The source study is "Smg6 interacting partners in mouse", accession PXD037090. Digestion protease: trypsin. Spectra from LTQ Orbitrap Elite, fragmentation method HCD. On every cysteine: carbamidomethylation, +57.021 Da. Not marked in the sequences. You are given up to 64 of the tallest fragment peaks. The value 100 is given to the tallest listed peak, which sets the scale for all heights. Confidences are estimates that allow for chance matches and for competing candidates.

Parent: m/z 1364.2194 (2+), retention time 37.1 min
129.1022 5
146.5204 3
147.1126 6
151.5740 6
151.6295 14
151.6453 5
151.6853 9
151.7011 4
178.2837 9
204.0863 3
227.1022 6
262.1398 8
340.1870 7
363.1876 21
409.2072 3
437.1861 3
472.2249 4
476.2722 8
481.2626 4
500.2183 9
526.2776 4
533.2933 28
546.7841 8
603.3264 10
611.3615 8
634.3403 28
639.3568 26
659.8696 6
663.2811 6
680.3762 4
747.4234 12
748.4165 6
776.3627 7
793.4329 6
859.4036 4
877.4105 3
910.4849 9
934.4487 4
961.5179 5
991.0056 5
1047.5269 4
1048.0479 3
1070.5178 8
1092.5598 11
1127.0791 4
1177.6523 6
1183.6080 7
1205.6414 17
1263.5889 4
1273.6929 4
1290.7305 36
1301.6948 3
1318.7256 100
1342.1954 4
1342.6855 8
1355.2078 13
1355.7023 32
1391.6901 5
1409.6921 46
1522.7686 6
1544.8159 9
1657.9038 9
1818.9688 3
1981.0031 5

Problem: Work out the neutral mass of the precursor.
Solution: Mass (neutral) 2726.424 Da, computed as (m/z − 1.00728) × 2.

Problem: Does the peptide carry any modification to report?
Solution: Negative.

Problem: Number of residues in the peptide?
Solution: Number of residues: 26.

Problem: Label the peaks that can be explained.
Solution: y1-H2O (129.1022) | y1 (147.1126) | int PE (227.1022) | y2 (262.1398) | int IPE (340.1870) | y3 (363.1876) | int LCY (437.1861) | y4 (476.2722) | int PELC (500.2183) | b6 (526.2776) | y5 (533.2933) | b13^2 (603.3264) | a7 (611.3615) | y6 (634.3403) | b7 (639.3568) | b14^2 (659.8696) | int PELCY (663.2811) | y7 (747.4234) | int PELCYL (776.3627) | b9 (793.4329) | y8 (910.4849) | b11 (961.5179) | b19^2 (991.0056) | y9 (1070.5178) | b12 (1092.5598) | a13 (1177.6523) | y10 (1183.6080) | b13 (1205.6414) | a14 (1290.7305) | b14-NH3 (1301.6948) | b14 (1318.7256) | precursor-H2O^2 (1355.2078) | precursor-NH3^2 (1355.7023) | y12-H2O (1391.6901) | y12 (1409.6921) | y13 (1522.7686) | b16 (1544.8159) | b17 (1657.9038) | b19 (1981.0031)

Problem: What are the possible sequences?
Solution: RGPGGTLPGPAMLIPELCYLTGLTDK (99%)

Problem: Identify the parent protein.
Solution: Piwi-like protein 1 (Piwil1, Q9JMB7), residues 371 to 396.

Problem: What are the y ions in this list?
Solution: y1, y2, y3, y4, y5, y6, y7, y8, y9, y10, y12 and y13.

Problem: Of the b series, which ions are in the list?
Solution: b6, b7, b9, b11, b12, b13, b14, b16, b17 and b19.